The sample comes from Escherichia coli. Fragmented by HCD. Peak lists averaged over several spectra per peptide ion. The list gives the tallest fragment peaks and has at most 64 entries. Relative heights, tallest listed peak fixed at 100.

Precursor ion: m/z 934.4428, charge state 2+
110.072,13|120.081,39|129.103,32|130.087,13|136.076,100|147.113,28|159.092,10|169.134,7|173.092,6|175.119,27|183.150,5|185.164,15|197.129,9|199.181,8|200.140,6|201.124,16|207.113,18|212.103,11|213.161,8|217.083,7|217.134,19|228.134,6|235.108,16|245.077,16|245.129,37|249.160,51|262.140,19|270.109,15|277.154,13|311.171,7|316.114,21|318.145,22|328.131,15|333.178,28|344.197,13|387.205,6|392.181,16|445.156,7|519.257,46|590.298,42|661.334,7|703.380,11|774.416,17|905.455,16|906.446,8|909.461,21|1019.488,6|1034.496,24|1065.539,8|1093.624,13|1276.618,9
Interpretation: IYDEAELEMALAWADK
Est. probability: 0.99
Lower-ranked matches: n/a
Modified residues: none
Chemical formula: C84H126N18O28S
Intensity explained: 58%
Organism: Escherichia coli
Order not shown by the fragments: I1-Y2, E4-A5, E6-L7
Peak labels: y1 (147.11), y2 (262.14), y3 (333.18), y4 (519.26), y5 (590.30), y6 (703.38), y7 (774.42), y8 (905.46), y9 (1034.50), y11 (1276.62), b2 (277.15), b3 (392.18), y1-H2O (129.10), y1-NH3 (130.09), a2 (249.16), int(DE-CO) (217.08), int(DE) (245.08), int(DEA) (316.11), int(MALA) (387.21), int(DEAE) (445.16), imm. Y (136.08), imm. W (159.09), y8 13C (906.45)